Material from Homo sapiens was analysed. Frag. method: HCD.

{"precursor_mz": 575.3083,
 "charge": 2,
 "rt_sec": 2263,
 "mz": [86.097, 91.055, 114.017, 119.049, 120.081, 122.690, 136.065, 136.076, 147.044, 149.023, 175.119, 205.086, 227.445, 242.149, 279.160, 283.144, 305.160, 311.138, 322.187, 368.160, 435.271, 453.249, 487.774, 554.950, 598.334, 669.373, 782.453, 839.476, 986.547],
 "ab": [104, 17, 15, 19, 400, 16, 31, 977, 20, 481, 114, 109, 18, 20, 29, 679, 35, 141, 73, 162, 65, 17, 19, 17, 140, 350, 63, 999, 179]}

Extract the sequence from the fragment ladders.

The neutral mass is 1148.602 Da for the 2+ precursor at m/z 575.3083.

y series, read from the C-terminus, beginning at water plus a proton (19.018):
y1 175.119: +156.101 = R
y2 322.187: +147.068 = F
y3 435.271: +113.084 = L/I
y4 598.334: +163.063 = Y
y5 669.373: +71.039 = A
y6 782.453: +113.080 = L/I
y7 839.476: +57.023 = G
y8 986.547: +147.071 = F
The whole peptide (MH+) lies 163.06 above the last y ion, matching Y

b ions, from the N-terminus, starting at a proton (1.007):
b2 311.138: +310.131 = possibly F + Y (order not shown)
b3 368.160: +57.022 = G

The matched sequence, YFGLAYLFR, has a theoretical mass of 1148.602 Da. Caveat: nothing in these steps tells L from I.

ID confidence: 99%
Ions assigned: 86.097 (imm(L/I)) | 120.081 (imm(F)) | 136.076 (imm(Y)) | 175.119 (y1) | 242.149 (int. GLA) | 283.144 (a2) | 305.160 (y2-17) | 311.138 (b2) | 322.187 (y2) | 368.160 (b3) | 435.271 (y3) | 598.334 (y4) | 669.373 (y5) | 782.453 (y6) | 839.476 (y7) | 986.547 (y8)